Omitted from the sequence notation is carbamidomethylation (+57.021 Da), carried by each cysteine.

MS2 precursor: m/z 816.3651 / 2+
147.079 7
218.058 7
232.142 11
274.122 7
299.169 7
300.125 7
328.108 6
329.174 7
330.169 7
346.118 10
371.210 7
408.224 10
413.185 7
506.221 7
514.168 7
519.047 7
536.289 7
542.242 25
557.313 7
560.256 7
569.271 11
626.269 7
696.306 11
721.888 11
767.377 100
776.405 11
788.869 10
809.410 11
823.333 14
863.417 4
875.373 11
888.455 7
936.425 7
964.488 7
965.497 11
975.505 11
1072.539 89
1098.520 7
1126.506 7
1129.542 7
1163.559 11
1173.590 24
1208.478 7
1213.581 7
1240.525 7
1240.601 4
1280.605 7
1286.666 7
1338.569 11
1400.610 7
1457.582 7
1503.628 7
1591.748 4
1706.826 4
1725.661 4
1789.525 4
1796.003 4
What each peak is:
  371.210 b3
  408.224 y3
  536.289 y5
  569.271 b5-H3PO4
  696.306 y6
  767.377 precursor-H3PO4²⁺
  809.410 y7
  823.333 b7
  936.425 b8
  965.497 y9
  1163.559 y11-H3PO4
  1240.601 b12-H3PO4
  1338.569 b12
Ranking:
#1 RVDS[Phospho]EGVLCGANFK - near certain
Modifications: phosphorylation on S4
Chemical formula: C65H107N20O25PS
Calculated mass: 1630.7175 Da
Error: -1.1 ppm
Matched intensity: 33%
Bonds covered: 7 of 13

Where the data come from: Sample: Arabidopsis thaliana. Digestion of the proteins employed trypsin. The instrument in this experiment was TripleTOF 5600.